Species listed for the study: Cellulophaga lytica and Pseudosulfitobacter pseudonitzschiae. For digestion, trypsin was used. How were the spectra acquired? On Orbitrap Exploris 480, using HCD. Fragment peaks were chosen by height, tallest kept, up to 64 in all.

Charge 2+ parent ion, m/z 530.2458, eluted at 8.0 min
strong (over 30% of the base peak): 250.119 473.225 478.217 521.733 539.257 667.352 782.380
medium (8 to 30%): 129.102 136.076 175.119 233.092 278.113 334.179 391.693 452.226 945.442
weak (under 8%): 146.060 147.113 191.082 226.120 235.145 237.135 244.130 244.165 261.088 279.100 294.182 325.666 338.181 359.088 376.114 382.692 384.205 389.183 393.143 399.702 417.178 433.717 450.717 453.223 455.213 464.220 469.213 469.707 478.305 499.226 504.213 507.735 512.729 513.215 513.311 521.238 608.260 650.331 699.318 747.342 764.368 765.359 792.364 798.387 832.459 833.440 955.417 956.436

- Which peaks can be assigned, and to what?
  136.076 [immonium Y]; 175.119 [y1]; 244.130 [internal DK]; 250.119 [a2]; 261.088 [b2-NH3]; 278.113 [b2]; 279.100 [internal YD]; 325.666 [y5-NH3++]; 334.179 [y5++]; 338.181 [y2]; 376.114 [b3-NH3]; 382.692 [y6-H2O++]; 391.693 [y6++]; 393.143 [b3]; 452.226 [y3]; 464.220 [y7-H2O++]; 473.225 [y7++]; 504.213 [b4-NH3]; 521.238 [b4]; 521.733 [precursor-NH3++]; 539.257 [y4]; 650.331 [y5-NH3]; 667.352 [y5]; 764.368 [y6-H2O]; 765.359 [y6-NH3]; 782.380 [y6]; 945.442 [y7]

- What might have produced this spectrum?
  NYDKSNYR 0.99

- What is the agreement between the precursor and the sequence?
  The error is -1.0 ppm, given a calculated m/z of 530.2463.

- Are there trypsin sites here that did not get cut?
  1, after K4.